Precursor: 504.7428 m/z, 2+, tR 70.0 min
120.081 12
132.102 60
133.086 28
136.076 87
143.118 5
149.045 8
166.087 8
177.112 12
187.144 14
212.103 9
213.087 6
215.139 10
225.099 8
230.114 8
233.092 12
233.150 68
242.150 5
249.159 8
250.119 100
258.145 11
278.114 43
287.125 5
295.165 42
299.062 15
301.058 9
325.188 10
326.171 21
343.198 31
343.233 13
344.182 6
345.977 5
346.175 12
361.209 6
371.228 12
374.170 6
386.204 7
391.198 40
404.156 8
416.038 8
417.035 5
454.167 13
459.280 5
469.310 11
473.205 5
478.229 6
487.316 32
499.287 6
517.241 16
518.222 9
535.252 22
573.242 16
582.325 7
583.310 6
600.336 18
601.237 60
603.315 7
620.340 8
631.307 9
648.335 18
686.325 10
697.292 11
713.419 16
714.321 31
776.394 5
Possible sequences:
#1 SHDNFIYL	99%
Modified residues: none
Elemental formula: C47H65N11O14
Monoisotopic mass: 1007.4712 Da
Mass error: -0.2 ppm
Intensity explained: 31%
Backbone bonds with an ion: 5 of 7
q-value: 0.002
Protein: Echinoderm microtubule-associated protein-like 4 (EML4, Q9HC35)
Organism: Homo sapiens
Observed mass: 1007.471 Da
Residues whose order the peaks leave open: S1-H2, D3-N4
Fragment ions: 132.102 = y1, 295.165 = y2, 225.099 = b2, 454.167 = b4, 601.237 = b5, 714.321 = b6, 697.292 = b6-NH3, 573.242 = a5, 686.325 = a6, 120.081 = imm. F, 136.076 = imm. Y
Probable co-eluting peptide: NYISGIQTI (2+, m/z 504.77): 233.150 = y2, 278.114 = b2, 361.209 = y3, 391.198 = b3, 478.229 = b4, 535.252 = b5, 648.335 = b6, 776.394 = b7

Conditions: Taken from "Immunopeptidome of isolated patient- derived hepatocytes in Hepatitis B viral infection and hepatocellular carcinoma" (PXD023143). The biological material was derived from Homo sapiens. Sample details: extract: HLA-I bound peptides (immunoprecipitation). These peptides were analyzed without prior protease digestion. The fragmentation method was HCD, and the measurements were made on Orbitrap Fusion Lumos.